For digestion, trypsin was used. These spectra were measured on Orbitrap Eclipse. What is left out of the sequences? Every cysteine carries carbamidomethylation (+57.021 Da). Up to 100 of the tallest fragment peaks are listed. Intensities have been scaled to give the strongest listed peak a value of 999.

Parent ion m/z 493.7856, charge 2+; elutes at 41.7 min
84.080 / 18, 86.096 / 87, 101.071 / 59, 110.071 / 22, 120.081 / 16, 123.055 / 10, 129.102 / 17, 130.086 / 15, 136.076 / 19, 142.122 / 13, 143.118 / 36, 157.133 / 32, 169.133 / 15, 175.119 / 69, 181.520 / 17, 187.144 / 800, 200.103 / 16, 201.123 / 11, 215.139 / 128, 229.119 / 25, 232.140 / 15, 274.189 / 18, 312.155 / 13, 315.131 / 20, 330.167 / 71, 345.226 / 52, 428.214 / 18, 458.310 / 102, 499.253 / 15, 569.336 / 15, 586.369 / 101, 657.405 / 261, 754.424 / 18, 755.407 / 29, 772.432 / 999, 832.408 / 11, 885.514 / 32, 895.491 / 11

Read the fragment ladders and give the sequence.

From precursor m/z 493.7856 and charge 2+, the neutral mass comes to 985.557 Da.

y ladder from the C-terminus, baseline water + proton = 19.018:
y1 175.119: +156.101 = R
y2 274.189: +99.070 = V
y3 345.226: +71.037 = A
y4 458.310: +113.084 = L/I
y5 586.369: +128.059 = Q
y6 657.405: +71.036 = A
y7 772.432: +115.027 = D
y8 885.514: +113.082 = L/I
Difference between MH+ and the last y ion: 101.05 = T

Reading the b ions from the N-terminus, with a proton (1.007) as the start:
b2 215.139: +214.132 = possibly L/I + T
b3 330.167: +115.028 = D

The sequence assigned to this spectrum is TLDAQLAVR, and its computed mass is 985.556 Da. The steps do not tell L from I, so the letters chosen there are not shown by the ladders.

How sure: confident
Fragment matches: 772.432 y7, 187.144 a2, 657.405 y6, 215.139 b2, 458.310 y4, 586.369 y5, 86.096 imm(L/I), 330.167 b3, 175.119 y1, 101.071 imm(Q), 345.226 y3, 885.514 y8, 755.407 y7-NH3, 229.119 internal LD, 315.131 internal DAQ, 274.189 y2, 428.214 internal LDAQ, 754.424 y7-H2O, 200.103 internal AQ, 312.155 b3-H2O, 201.123 internal LD-CO